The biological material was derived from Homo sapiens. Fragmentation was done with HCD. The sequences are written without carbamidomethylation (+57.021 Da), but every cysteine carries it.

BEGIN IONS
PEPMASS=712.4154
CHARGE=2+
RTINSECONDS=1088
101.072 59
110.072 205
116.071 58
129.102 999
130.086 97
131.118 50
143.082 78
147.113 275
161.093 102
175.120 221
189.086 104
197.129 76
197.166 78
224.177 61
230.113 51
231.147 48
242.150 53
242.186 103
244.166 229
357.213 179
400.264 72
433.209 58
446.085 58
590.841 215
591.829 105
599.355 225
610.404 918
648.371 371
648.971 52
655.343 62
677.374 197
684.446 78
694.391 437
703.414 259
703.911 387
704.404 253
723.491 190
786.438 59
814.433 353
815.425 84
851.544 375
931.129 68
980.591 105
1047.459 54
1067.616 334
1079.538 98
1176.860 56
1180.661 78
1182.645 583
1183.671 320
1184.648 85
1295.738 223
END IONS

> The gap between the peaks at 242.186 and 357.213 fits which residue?
It works out to 115.027, which fits aspartate (D) (residue mass 115.027).

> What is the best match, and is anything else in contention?
KLDSEQLPLRPK
Match probability: 0.99

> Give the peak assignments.
129.102 -> y1-H2O; 610.404 -> y5; 1182.645 -> y10; 703.911 -> parent-NH3^2+; 851.544 -> y7; 648.371 -> y11^2+; 814.433 -> b7; 1067.616 -> y9; 147.113 -> y1; 703.414 -> parent-H2O^2+; 244.166 -> y2; 1295.738 -> y11; 590.841 -> b10^2+; 723.491 -> y6; 357.213 -> b3; 591.829 -> y10^2+; 980.591 -> y8; 242.186 -> b2; 130.086 -> y1-NH3; 1180.661 -> b10; 400.264 -> y3; 224.177 -> b2-H2O; 786.438 -> a7; 101.072 -> imm(Q); 242.150 -> int(QL)

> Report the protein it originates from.
CD2-associated protein (CD2AP, Q9Y5K6), residues 446 to 457.

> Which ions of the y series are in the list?
y1, y2, y3, y5, y6, y7, y8, y9, y10 and y11.

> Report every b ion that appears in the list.
b2, b3, b7 and b10.

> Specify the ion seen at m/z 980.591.
Identity of m/z 980.591: y8 - the last 8 residues (EQLPLRPK), charge 1+.